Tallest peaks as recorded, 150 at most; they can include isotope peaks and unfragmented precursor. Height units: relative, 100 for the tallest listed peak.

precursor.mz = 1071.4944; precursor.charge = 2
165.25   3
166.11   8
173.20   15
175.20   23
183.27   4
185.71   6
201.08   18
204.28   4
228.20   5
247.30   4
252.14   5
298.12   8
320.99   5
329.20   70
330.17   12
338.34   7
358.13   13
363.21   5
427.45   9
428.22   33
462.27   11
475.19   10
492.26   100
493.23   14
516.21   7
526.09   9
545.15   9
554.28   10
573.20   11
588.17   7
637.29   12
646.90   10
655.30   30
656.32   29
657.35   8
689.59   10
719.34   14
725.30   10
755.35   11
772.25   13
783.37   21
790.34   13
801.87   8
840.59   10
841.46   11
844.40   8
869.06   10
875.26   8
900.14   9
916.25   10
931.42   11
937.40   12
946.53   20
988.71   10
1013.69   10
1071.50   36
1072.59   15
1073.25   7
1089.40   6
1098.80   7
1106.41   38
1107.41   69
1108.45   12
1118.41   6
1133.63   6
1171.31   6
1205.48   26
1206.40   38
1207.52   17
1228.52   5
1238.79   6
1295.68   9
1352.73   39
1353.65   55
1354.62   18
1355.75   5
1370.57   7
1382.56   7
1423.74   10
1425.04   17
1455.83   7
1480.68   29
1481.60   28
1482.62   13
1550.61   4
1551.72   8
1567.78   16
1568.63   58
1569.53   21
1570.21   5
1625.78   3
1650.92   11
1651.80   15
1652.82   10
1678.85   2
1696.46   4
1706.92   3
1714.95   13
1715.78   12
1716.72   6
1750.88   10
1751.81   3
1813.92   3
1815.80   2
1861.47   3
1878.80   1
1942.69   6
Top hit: SIQVM(+15.99)SGAFVC(+57.02)YQYPGYR
Certainty: 99%
Modifications: oxidation on M5 and carbamidomethylation on C11 | Chemical formula: C96H140N24O28S2 | Monoisotopic mass: 2140.9710 Da | Error: +1.5 ppm | Explained intensity: 40% | Bonds covered: 15 of 17 | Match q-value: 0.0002 | Measured neutral mass: 2140.974 Da | Order taken from the database: S1-I2, P15-G16
Explained peaks: 173.20: a2 | 175.20: y1 | 201.08: b2 | 329.20: b3 | 338.34: y2 | 428.22: b4 | 475.19: y4-NH3 | 492.26: y4 | 493.23: y4 M+1 | 637.29: y5-H2O | 655.30: y5 | 719.34: b7 | 783.37: y6 | 790.34: b8 | 937.40: b9 | 946.53: y7 | 1089.40: y8-NH3 | 1106.41: y8 | 1205.48: y9 | 1352.73: y10 | 1423.74: y11 | 1480.68: y12 | 1481.60: y12 M+1 | 1550.61: y13-NH3 | 1567.78: y13 | 1813.92: y15

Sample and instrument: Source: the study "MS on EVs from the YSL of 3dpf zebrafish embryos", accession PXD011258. The sample material stems from Danio rerio. Recorded for this sample: material: extracellular vesicles. The proteins had been digested by trypsin. The spectra come from LTQ Orbitrap, and fragmentation was by HCD. Fragment tolerance: 0.5 m/z.